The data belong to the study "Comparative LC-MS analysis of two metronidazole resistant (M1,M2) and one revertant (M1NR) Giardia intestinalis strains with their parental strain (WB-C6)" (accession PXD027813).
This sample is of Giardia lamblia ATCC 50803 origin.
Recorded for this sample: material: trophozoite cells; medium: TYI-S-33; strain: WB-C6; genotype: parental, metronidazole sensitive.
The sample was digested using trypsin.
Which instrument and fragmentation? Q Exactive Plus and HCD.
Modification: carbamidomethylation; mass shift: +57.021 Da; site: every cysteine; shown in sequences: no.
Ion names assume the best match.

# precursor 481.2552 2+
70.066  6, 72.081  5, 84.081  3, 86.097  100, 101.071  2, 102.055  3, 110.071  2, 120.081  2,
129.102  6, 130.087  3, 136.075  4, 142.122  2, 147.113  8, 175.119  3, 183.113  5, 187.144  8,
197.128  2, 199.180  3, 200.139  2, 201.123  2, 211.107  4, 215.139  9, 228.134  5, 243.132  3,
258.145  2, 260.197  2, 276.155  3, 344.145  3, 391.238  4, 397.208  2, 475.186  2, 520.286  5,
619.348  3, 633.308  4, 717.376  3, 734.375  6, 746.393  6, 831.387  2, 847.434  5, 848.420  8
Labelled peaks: 147.113: y1+, 260.197: y2+, 391.238: y3+, 619.348: y5+, 734.375: y6+, 848.420: y7+, 228.134: b2+, 129.102: y1-H2O+, 130.087: y1-NH3+, 831.387: y7-NH3+, 211.107: b2-NH3+, 200.139: a2+, 344.145: internal DVE, 475.186: internal DVEM, 72.081: immonium V, 84.081: immonium K-NH3, 86.097: immonium L/I, 102.055: immonium E
Proposed sequence: LNDVEMIK (prob. 0.99)
Modified residues: none; Calculated mass: 960.4950 Da; Precursor error: +0.9 ppm; Intensity explained: 68%; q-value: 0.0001; Precursor neutral mass: 960.496 Da